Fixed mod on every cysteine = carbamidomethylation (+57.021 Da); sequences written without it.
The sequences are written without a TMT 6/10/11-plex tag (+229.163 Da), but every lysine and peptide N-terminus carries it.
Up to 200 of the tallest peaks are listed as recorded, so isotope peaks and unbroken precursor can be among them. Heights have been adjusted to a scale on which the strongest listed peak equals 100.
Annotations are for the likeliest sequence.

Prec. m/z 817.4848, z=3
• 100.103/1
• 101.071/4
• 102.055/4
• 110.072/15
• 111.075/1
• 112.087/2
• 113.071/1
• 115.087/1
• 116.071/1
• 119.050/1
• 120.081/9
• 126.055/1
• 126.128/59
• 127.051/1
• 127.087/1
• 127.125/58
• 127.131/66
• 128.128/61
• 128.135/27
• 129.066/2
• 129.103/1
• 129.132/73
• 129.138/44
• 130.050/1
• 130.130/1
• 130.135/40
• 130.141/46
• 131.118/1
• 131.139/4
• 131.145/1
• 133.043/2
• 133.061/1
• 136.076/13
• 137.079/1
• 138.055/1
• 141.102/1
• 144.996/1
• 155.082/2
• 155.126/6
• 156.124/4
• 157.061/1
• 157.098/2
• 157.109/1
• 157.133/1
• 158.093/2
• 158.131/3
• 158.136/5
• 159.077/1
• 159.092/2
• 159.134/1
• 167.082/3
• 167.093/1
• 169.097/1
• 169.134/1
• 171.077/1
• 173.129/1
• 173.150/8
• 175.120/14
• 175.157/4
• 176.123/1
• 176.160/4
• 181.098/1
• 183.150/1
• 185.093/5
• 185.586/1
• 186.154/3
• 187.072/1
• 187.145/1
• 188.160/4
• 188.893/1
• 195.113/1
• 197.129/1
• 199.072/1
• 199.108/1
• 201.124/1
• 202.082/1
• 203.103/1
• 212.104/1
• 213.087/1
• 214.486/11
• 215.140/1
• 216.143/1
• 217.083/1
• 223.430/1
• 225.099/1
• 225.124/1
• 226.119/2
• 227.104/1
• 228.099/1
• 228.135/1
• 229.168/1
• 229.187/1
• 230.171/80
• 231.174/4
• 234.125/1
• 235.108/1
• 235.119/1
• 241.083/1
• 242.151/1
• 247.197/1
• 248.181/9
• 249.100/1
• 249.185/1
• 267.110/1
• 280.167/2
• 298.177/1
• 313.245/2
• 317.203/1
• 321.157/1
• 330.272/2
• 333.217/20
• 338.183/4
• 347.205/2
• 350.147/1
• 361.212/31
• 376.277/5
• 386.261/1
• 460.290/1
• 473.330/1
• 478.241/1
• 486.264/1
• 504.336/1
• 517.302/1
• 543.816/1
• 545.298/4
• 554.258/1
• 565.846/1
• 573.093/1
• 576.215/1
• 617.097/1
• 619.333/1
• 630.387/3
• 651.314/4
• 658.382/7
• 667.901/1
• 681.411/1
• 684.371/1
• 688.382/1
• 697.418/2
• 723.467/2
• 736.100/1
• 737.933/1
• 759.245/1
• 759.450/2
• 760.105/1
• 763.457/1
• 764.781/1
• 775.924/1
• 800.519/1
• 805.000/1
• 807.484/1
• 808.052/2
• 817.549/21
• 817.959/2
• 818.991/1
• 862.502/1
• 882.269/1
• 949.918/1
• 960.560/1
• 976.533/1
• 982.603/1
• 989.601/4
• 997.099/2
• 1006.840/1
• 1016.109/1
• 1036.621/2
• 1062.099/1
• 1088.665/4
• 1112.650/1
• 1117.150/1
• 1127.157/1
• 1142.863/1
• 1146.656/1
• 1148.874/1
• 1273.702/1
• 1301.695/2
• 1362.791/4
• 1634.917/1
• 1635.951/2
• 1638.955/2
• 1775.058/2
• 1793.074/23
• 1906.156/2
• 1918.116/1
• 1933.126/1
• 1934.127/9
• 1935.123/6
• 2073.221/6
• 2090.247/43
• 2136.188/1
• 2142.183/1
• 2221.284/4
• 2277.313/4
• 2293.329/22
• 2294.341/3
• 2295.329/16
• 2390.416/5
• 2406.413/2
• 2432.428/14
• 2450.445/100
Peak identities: y1+ +R at 175.120; y3+ +AT at 347.205; y4+ +I at 460.290; y7+ +GDK at 989.601; y8+ +V at 1088.665; y9++ +K at 723.467; y10++ +Y at 805.000; y12+ +PS at 1793.074; y13+ +L at 1906.156; y14++ +S at 997.099; y15+ +P at 2090.247; y15+++ at 697.418; b1+ +M at 361.212; b3+ +PS at 545.298; b4+ +L at 658.382; b8+ at 1362.791; y1-H2O+ at 157.109; y1-NH3+ at 158.093; y5-NH3+ at 800.519; y12-H2O+ at 1775.058; y15-NH3+ at 2073.221; y15-H2O++ at 1036.621; a1+ at 333.217; a3+ at 517.302; a4+ at 630.387; precursor+ at 2450.445; internal-PSL-H2O at 280.167; internal-PSL at 298.177; imm(R-NH3) at 112.087; imm(Y) at 136.076; cleaved tag at 230.171; reporter at 126.128; reporter at 127.125; reporter at 127.131; reporter at 128.128; reporter at 128.135; reporter at 129.132; reporter at 129.138; reporter at 130.130; reporter at 130.135; reporter at 130.141; reporter at 131.139; reporter at 131.145; imm(Y) isotope at 137.079; y1+ isotope at 176.123; cleaved tag isotope at 231.174
Proposed peptide: MPSLPSYKVGDKIATR
Est. probability: 99%
PTMs: only the fixed ones
Chemical formula: C102[13C]12H191N24[15N]3O29S
Error: -0.4 ppm
Intensity explained: 72%
Bond coverage: 11 of 15
Species: Homo sapiens
Neutral mass: 2449.433 Da
Order not shown by the fragments: P5-S6, G10-K12, A14-T15

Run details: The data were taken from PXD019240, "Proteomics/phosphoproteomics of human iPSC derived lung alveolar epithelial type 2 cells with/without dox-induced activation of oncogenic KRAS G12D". Source organism: Homo sapiens. Sample details: strain: iPSC line with NKX2-1 GFP and SFTPC tdTomato reporters; material: iPSC-derived alveolar epithelial type 2 cells; genotype: doxycycline-inducible KRAS G12D in AAVS1; extract: whole proteome; tmt mix: doxycycline vs vehicle. Proteolysis was carried out with trypsin. MS used: Q Exactive HF-X. These are deconvoluted peaks, so an ion of higher charge, the precursor included, can appear at its 1+ m/z.